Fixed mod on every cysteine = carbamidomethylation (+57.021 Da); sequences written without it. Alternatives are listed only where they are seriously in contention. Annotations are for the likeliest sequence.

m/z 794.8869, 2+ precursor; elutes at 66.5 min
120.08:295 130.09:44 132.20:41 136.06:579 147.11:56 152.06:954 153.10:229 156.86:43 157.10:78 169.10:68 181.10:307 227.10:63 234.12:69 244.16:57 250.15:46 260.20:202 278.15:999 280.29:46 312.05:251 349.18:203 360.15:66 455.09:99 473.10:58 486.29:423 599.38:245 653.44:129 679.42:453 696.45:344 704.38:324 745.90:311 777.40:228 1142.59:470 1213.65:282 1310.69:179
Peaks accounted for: y_1 = 147.11; y_2 = 260.20; y_4 = 486.29; y_5 = 599.38; y_10 = 1142.59; y_11 = 1213.65; y_12 = 1310.69; y_13++ = 704.38; y_1-NH3 = 130.09; b_2-H3PO4 = 181.10; b_3-H3PO4 = 278.15; b_4-H3PO4 = 349.18; b_8-H3PO4 = 777.40; parent-H3PO4++ = 745.90; PA internal = 169.10; PE internal = 227.10; PFD internal = 360.15; Imm-F = 120.08
Match: T(ph)PPAPSPFDLPELK (prob. 0.99)
Modified residues: phosphorylation on T1; Chemical formula: C71H110N15O24P; Calculated monoisotopic mass: 1587.7586 Da; Bond coverage: 8 of 13; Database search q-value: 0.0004; Species: Homo sapiens

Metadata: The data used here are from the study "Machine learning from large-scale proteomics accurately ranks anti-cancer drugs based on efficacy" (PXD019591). This sample is of Homo sapiens origin. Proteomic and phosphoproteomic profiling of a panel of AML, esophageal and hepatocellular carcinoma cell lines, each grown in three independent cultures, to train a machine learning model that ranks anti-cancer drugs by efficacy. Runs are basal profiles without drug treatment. Experimental condition: material: cancer cell line. The proteins had been digested by trypsin. Measurements were performed with Q Exactive Plus as the instrument.